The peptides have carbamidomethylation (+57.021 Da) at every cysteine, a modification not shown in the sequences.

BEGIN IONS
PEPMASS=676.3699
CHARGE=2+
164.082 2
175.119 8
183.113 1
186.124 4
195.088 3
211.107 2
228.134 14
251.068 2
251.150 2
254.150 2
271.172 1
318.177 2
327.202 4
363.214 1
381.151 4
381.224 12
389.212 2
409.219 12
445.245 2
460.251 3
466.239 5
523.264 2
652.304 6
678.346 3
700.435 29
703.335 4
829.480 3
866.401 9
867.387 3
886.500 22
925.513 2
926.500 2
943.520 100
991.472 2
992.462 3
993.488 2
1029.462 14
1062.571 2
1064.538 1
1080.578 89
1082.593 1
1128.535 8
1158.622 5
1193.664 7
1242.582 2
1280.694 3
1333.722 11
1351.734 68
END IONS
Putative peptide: ASLHGGEPTTIIR
Confidence: secure, 99%
Calculated mass: 1350.7256 Da | Mass error: -0.2 ppm | Backbone bonds with an ion: 9 of 12
What each peak is: 175.119 -> y1+, 700.435 -> y6+, 829.480 -> y7+, 886.500 -> y8+, 943.520 -> y9+, 1080.578 -> y10+, 1193.664 -> y11+, 1280.694 -> y12+, 409.219 -> b4+, 466.239 -> b5+, 523.264 -> b6+, 652.304 -> b7+, 1064.538 -> b11+, 925.513 -> y9-H2O+, 926.500 -> y9-NH3+, 1062.571 -> y10-H2O+, 254.150 -> b3-H2O+, 381.224 -> a4+, 1351.734 -> precursor+, 195.088 -> internal HG, 251.150 -> internal LH, 381.151 -> internal HGGE

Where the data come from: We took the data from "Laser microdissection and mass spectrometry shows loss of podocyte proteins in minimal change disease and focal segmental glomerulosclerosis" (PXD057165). The sample under study is from Homo sapiens. Recorded for this sample: material: kidney glomeruli (laser-microdissected, FFPE biopsy); clinical group: primary focal segmental glomerulosclerosis. Cleaved with trypsin. Instrument: Q Exactive.